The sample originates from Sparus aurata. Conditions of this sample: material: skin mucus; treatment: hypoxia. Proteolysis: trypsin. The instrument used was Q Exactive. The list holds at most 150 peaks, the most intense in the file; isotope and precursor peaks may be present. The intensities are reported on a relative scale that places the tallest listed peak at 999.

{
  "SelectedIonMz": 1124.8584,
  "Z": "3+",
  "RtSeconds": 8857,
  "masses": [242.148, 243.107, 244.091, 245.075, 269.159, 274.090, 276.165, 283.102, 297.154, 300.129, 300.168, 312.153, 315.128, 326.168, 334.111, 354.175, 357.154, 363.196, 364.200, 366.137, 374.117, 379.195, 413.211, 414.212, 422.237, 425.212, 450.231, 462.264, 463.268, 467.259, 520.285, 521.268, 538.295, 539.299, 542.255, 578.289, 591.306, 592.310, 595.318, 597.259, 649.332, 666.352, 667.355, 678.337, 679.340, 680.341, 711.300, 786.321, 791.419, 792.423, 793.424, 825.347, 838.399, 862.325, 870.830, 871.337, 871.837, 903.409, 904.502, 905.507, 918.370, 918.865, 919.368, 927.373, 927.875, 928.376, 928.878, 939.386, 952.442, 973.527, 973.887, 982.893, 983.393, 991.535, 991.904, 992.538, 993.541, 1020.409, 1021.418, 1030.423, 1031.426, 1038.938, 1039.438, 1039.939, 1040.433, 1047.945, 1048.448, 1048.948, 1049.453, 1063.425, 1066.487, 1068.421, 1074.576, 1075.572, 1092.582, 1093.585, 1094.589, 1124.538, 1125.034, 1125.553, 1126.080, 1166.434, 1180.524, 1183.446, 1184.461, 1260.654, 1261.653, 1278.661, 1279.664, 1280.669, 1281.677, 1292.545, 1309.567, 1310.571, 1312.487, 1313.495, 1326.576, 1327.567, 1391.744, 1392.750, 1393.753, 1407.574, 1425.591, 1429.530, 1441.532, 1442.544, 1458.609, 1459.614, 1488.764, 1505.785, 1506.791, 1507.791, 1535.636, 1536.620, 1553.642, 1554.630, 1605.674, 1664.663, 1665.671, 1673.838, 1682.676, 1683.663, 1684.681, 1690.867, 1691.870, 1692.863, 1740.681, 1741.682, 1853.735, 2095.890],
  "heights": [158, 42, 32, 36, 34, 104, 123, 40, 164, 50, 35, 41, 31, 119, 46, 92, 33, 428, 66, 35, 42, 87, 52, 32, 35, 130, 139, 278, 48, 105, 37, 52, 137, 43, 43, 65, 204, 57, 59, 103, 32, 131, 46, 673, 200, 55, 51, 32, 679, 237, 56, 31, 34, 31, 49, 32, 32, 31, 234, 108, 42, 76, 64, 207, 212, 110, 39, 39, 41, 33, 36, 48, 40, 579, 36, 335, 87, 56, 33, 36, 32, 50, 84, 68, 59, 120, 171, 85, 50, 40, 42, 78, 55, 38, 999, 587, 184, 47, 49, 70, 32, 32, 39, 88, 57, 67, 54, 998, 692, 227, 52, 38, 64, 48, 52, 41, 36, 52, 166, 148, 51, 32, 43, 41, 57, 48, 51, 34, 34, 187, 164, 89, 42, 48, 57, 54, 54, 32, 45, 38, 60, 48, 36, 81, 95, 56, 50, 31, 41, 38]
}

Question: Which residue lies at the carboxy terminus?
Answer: Arginine, i.e. R.

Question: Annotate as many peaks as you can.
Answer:
* 242.148 = b2
* 243.107 = int. QN
* 244.091 = int. NE
* 245.075 = int. ED
* 276.165 = y2
* 297.154 = int. PGAA
* 300.129 = int. GQN
* 300.168 = int. LW
* 315.128 = int. EGQ
* 354.175 = int. PGAAG
* 363.196 = y3
* 364.200 = y3 iso1
* 374.117 = int. EDE
* 379.195 = b4-NH3
* 413.211 = int. GQNL
* 414.212 = int. NLW
* 425.212 = int. PGAAGA
* 450.231 = b5-NH3
* 462.264 = y4
* 463.268 = y4 iso1
* 467.259 = b5
* 520.285 = b6-H2O
* 521.268 = b6-NH3
* 538.295 = b6
* 539.299 = b6 iso1
* 578.289 = b7-NH3
* 591.306 = y5
* 592.310 = y5 iso1
* 595.318 = b7
* 649.332 = b8-NH3
* 666.352 = b8
* 667.355 = b8 iso1
* 678.337 = y6
* 679.340 = y6 iso1
* 680.341 = y6 iso2
* 791.419 = y7
* 792.423 = y7 iso1
* 793.424 = y7 iso2
* 838.399 = b10
* 904.502 = y8
* 905.507 = y8 iso1
* 952.442 = b11
* 973.527 = y9-H2O
* 991.535 = y9
* 992.538 = y9 iso1
* 993.541 = y9 iso2
* 1066.487 = b12
* 1074.576 = y10-H2O
* 1075.572 = y10-H2O iso1
* 1092.582 = y10
* 1093.585 = y10 iso1
* 1094.589 = y10 iso2
* 1180.524 = b13
* 1260.654 = y11-H2O
* 1261.653 = y11-H2O iso1
* 1278.661 = y11
* 1279.664 = y11 iso1
* 1280.669 = y11 iso2
* 1281.677 = y11 iso3
* 1292.545 = b14-NH3
* 1309.567 = b14
* 1310.571 = b14 iso1
* 1391.744 = y12
* 1392.750 = y12 iso1
* 1393.753 = y12 iso2
* 1407.574 = b15-NH3
* 1488.764 = y13-NH3
* 1505.785 = y13
* 1506.791 = y13 iso1
* 1507.791 = y13 iso2
* 1535.636 = b16-H2O
* 1536.620 = b16-NH3
* 1553.642 = b16
* 1664.663 = b17-H2O
* 1665.671 = b17-H2O iso1
* 1673.838 = y15-NH3
* 1682.676 = b17
* 1690.867 = y15
* 1691.870 = y15 iso1
* 1692.863 = y15 iso2

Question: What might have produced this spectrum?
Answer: QLPGAAGAGDNNNEDEEGQNLWTSILSEVSTR, 0.99

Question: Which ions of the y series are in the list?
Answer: y2, y3, y4, y5, y6, y7, y8, y9, y10, y11, y12, y13 and y15.

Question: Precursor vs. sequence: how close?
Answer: The error is +0.9 ppm relative to the theoretical m/z of 1124.8573.

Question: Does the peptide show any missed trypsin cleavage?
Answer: No, none.